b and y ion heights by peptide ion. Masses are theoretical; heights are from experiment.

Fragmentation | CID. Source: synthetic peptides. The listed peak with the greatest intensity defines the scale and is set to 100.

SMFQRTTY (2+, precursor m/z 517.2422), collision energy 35
	182.081   47.7 "y1"
	219.080   25.0 "b2"
	270.642   4.5 "y4++"
	283.129   15.9 "y2"
	366.148   13.6 "b3"
	376.181   6.8 "b6++"
	384.177   4.5 "y3"
	408.206   90.9 "y6++"
	426.705   95.5 "b7++"
	473.726   6.8 "y7++"
	494.207   34.1 "b4"
	540.278   25.0 "y4"
	650.308   11.4 "b5"
	668.336   29.5 "y5"
	751.356   15.9 "b6"
	815.405   84.1 "y6"
	852.403   100.0 "b7"

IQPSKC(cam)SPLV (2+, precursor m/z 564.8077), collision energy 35
	242.150   35.0 "b2"
	328.223   1.0 "y3"
	444.236   45.0 "y8++"
	506.268   10.0 "b9++"
	508.266   2.0 "y9++"
	801.392   2.0 "b7"
	887.466   100.0 "y8"

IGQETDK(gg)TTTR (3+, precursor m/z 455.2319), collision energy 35
	171.113   6.0 "b2"
	175.119   5.0 "y1"
	239.635   5.0 "y4++"
	276.167   7.0 "y2"
	299.171   9.0 "b3"
	360.704   48.0 "y5++"
	377.214   50.0 "y3"
	418.217   16.0 "y6++"
	428.214   26.0 "b4"
	443.717   63.0 "b7++"
	468.741   20.0 "y7++"
	478.262   56.0 "y4"
	494.241   10.0 "b8++"
	529.262   7.0 "b5"
	533.262   12.0 "y8++"
	544.765   10.0 "b9++"
	595.288   2.0 "b10++"
	597.291   26.0 "y9++"
	625.802   100.0 "y10++"
	644.289   18.0 "b6"
	720.400   2.0 "y5"
	835.427   1.0 "y6"
	886.427   2.0 "b7"
	936.474   1.0 "y7"

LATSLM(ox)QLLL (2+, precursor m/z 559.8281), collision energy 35
	245.186   15.6 "y2"
	286.176   6.2 "b3"
	358.270   15.6 "y3"
	486.329   90.6 "y4"
	633.364   84.4 "y5"
	746.448   3.1 "y6"
	761.386   15.6 "b7"
	833.480   6.2 "y7"
	874.470   100.0 "b8"
	987.554   65.6 "b9"

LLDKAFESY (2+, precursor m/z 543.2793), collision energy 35
	182.081   19.0 "y1"
	227.175   24.0 "b2"
	269.113   32.0 "y2"
	342.202   4.0 "b3"
	398.156   7.0 "y3"
	452.742   10.0 "b8++"
	470.297   7.0 "b4"
	486.737   1.0 "y8++"
	616.261   4.0 "y5"
	688.403   23.0 "b6"
	744.356   6.0 "y6"
	817.445   53.0 "b7"
	859.383   100.0 "y7"
	904.477   38.0 "b8"
	972.467   7.0 "y8"

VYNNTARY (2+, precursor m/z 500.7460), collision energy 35
	182.081   7.0 "y1"
	263.139   36.0 "b2"
	338.182   9.0 "y2"
	369.680   5.0 "y6++"
	377.182   8.0 "b3"
	409.219   20.0 "y3"
	410.209   24.0 "b7++"
	451.212   10.0 "y7++"
	491.225   54.0 "b4"
	510.267   13.0 "y4"
	592.273   8.0 "b5"
	624.310   17.0 "y5"
	663.310   2.0 "b6"
	738.353   100.0 "y6"
	819.411   14.0 "b7"
	901.416   7.0 "y7"

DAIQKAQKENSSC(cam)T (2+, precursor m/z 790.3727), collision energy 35
	280.096   13.0 "y2"
	300.155   16.0 "b3"
	367.128   4.0 "y3"
	428.214   12.0 "b4"
	442.253   2.0 "b8++"
	454.160   5.0 "y4"
	506.775   1.0 "b9++"
	512.722   2.0 "y9++"
	556.309   8.0 "b5"
	563.796   5.0 "b10++"
	568.203   9.0 "y5"
	576.769   9.0 "y10++"
	607.312   6.0 "b11++"
	627.346   34.0 "b6"
	640.799   16.0 "y11++"
	650.828   8.0 "b12++"
	697.246   31.0 "y6"
	730.844   16.0 "b13++"
	732.859   55.0 "y13++"
	755.405   45.0 "b7"
	825.341   48.0 "y7"
	883.500   23.0 "b8"
	953.399   25.0 "y8"
	1012.542   19.0 "b9"
	1024.436   100.0 "y9"
	1126.585   27.0 "b10"
	1152.531   45.0 "y10"
	1213.617   17.0 "b11"
	1280.590   10.0 "y11"
	1300.649   17.0 "b12"

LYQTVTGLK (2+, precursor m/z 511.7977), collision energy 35
	277.155   34.0 "b2"
	317.218   8.0 "y3"
	373.724   10.0 "y7++"
	405.213   12.0 "b3"
	418.266   13.0 "y4"
	455.256   8.0 "y8++"
	517.334   5.0 "y5"
	605.329   3.0 "b5"
	618.382   41.0 "y6"
	706.377   2.0 "b6"
	746.441   100.0 "y7"
	876.483   5.0 "b8"
	909.504   6.0 "y8"

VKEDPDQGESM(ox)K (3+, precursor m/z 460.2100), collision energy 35
	147.113   3.0 "y1"
	228.171   9.0 "b2"
	236.624   2.0 "b4++"
	255.615   1.0 "y4++"
	284.126   6.0 "y5++"
	285.150   2.0 "b5++"
	294.148   2.0 "y2"
	342.664   36.0 "b6++"
	348.155   32.0 "y6++"
	357.213   4.0 "b3"
	381.180   26.0 "y3"
	405.669   3.0 "y7++"
	406.693   78.0 "b7++"
	435.204   11.0 "b8++"
	454.195   79.0 "y8++"
	472.240   25.0 "b4"
	499.725   11.0 "b9++"
	510.223   13.0 "y4"
	511.708   3.0 "y9++"
	567.244   100.0 "y5"
	569.293   10.0 "b5"
	576.230   15.0 "y10++"
	616.759   4.0 "b11++"
	640.277   14.0 "y11++"
	684.320   28.0 "b6"
	695.303   13.0 "y6"
	810.330   1.0 "y7"
	812.378   3.0 "b7"

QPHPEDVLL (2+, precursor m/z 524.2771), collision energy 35
	245.186   26.0 "y2"
	344.254   2.0 "y3"
	363.178   2.0 "b3"
	402.188   22.0 "b7++"
	458.730   100.0 "b8++"
	459.281   72.0 "y4"
	589.273   1.0 "b5"
	685.377   9.0 "y6"
	704.300   2.0 "b6"
	803.368   59.0 "b7"
	916.452   45.0 "b8"